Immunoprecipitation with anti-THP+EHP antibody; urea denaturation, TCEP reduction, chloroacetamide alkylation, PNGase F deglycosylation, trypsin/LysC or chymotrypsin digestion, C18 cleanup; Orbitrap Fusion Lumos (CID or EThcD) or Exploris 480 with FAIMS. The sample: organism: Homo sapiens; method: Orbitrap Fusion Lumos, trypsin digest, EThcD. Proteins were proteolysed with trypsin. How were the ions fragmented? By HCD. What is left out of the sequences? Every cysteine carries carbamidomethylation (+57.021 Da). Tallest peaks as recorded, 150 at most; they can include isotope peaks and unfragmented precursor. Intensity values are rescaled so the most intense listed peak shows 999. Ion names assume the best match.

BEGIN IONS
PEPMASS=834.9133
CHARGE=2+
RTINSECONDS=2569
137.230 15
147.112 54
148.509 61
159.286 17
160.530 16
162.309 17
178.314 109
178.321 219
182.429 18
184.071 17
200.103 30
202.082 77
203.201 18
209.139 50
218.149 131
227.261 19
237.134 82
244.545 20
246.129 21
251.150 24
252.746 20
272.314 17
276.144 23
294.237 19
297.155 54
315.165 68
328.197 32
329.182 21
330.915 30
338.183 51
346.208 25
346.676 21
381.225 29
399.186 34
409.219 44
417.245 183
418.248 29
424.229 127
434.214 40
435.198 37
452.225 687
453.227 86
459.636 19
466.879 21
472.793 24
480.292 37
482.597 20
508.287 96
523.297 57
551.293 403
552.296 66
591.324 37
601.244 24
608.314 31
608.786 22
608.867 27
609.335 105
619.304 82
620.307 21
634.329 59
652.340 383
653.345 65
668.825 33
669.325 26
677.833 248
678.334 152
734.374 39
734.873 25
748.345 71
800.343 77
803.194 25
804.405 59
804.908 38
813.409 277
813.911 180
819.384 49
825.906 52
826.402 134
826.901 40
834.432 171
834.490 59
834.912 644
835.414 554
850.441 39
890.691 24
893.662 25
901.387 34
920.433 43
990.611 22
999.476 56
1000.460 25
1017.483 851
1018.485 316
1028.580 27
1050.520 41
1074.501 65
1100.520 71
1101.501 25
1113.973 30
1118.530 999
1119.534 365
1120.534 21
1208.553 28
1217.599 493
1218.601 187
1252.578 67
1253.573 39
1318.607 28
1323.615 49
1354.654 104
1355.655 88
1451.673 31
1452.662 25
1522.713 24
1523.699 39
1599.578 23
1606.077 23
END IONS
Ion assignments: y1 +K 147.112, y2 +A 218.149, y3 +Q 346.208, y4 +A 417.245, y6 +SD 619.304, y7 +E 748.345, y8 +A 819.384, y9 +T 920.433, y10 +P 1017.483, y11 +T 1118.530, y12 +V 1217.599, y13 +H 1354.654, y13^2+ 677.833, y14^2+ +L 734.374, b2 +(carb)-GT 202.082, b3 +L 315.165, b4 +H 452.225, b5 +V 551.293, b6 +T 652.340, b8 +PT 850.441, b10 +AE 1050.520, b12 +SD 1252.578, b13 +A 1323.615, b14 +Q 1451.673, b15 +A 1522.713, y3-18 328.197, y3-17 329.182, y10-18 999.476, y10-17 1000.460, y11-18 1100.520, y11-17 1101.501, y13-18^2+ 668.825, b2-18 184.071, b3-18 297.155, b4-18 434.214, b6-18 634.329, a4 424.229, a5 523.297, precursor-18^2+ 825.906, precursor-17^2+ 826.402, precursor^2+ 834.912, AQ internal 200.103, HV-28 internal 209.139, HV internal 237.134, LH internal 251.150, HVT internal 338.183, PTAE internal 399.186, PTAESD internal 601.244, y4 13C 418.248, b4 13C 453.227, b5 13C 552.296, y6 13C 620.307, b6 13C 653.345, y13-18^2+ 13C 669.325, y13^2+ 13C 678.334, y14^2+ 13C 734.873, precursor-17^2+ 13C 826.901, precursor^2+ 13C 835.414, y10 13C 1018.485, y11 13C 1119.534, y11 13C2 1120.534, y12 13C 1218.601, b12 13C 1253.573, y13 13C 1355.655
Potential peptides: {"(carb)-GTLHVTPTAESDAQAK": "fairly confident"}
Modifications: carbamylation on the N-terminus; Elemental formula: C69H113N21O27; Calculated mass: 1667.8115 Da; Share of listed intensity explained: 78%; Precursor neutral mass: 1667.812 Da